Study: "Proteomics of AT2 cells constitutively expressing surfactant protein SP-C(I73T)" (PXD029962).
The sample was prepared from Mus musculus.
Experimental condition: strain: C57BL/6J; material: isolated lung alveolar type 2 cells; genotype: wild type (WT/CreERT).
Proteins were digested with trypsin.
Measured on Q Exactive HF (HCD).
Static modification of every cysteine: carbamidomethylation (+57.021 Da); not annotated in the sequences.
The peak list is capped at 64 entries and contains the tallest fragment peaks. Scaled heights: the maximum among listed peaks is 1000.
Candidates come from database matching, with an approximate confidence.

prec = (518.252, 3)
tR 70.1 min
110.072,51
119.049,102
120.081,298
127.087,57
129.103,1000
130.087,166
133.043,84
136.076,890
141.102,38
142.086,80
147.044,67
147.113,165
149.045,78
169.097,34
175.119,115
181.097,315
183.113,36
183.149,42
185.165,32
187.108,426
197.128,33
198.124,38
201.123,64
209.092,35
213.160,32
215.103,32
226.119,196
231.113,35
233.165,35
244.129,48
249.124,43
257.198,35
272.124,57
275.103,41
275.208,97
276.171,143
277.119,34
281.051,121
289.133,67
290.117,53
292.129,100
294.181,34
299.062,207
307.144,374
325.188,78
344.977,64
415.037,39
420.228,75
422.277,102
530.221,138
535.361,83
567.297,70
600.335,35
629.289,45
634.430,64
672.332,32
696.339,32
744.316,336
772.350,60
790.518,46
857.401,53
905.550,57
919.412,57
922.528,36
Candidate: DVEREDIEFICK
Assignment confidence: 0.99
Alternatives: none close
Elemental formula: C66H105N17O24S
Matched intensity: 45%
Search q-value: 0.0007
Organism: Mus musculus
Residues whose order the peaks leave open: D1-V2, E3-E5
Labelled peaks: 120.081 [F immonium], 129.103 [y1-18], 130.087 [y1-17], 133.043 [C(cam) immonium], 147.113 [y1], 187.108 [a2], 215.103 [b2], 289.133 [y2-18], 290.117 [y2-17], 307.144 [y2], 420.228 [y3], 530.221 [internal ERED], 567.297 [y4], 629.289 [b5], 696.339 [y5], 744.316 [b6], 857.401 [b7]